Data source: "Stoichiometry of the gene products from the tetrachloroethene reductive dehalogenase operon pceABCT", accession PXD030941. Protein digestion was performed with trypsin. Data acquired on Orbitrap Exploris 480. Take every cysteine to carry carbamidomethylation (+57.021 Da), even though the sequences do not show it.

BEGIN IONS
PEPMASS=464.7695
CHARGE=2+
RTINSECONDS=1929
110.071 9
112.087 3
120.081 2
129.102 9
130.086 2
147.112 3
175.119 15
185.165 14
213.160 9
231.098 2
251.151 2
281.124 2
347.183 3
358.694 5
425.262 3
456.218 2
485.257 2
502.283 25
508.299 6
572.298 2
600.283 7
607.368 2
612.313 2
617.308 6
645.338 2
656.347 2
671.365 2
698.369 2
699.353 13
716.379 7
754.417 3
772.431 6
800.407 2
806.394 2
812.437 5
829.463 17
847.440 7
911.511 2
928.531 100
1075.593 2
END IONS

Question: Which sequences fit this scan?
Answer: VLVDNGRR - 0.99

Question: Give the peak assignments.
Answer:
112.087	immonium R-17
175.119	y1
185.165	a2
213.160	b2
358.694	y6^2
485.257	y4-17
502.283	y4
600.283	y5-17
617.308	y5
698.369	y6-18
699.353	y6-17
716.379	y6
754.417	b7
812.437	y7-17
829.463	y7
928.531	prec
Likely interfering peptide: EEVM(+15.99)HIR, charge 2, m/z 465.23; its peaks: y3 425.262, y4 572.298, y5 671.365, y6 800.407